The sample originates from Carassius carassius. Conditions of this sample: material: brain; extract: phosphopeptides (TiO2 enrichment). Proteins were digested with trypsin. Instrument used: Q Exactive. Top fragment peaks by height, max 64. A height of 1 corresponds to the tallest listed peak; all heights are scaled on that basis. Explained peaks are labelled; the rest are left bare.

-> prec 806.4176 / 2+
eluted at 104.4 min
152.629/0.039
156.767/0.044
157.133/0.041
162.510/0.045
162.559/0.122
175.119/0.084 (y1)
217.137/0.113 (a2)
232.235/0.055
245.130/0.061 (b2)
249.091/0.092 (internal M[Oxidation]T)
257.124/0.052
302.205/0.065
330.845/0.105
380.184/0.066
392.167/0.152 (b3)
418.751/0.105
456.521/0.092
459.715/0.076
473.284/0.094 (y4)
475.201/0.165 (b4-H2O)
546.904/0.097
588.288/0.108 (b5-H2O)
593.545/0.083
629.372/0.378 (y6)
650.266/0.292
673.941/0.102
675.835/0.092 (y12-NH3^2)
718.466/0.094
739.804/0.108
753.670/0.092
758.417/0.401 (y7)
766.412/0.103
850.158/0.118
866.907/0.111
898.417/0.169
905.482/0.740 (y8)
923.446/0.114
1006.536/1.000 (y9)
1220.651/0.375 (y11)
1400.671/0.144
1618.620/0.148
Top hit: MIM[Oxidation]TLTFEGVQAVR - 0.98
Modifications: oxidation on M3; Formula: C70H118N18O21S2; Precursor mass error: +2.9 ppm; Explained intensity: 59%; Backbone bonds with an ion: 8 of 13; Source protein: Fatty acid binding protein 7, brain, a (fabp7a, A0A6P6NXE5); Protein positions: 114-127; Residues the ladder does not order: M1-I2, T4-L5, G9-V10, Q11-V13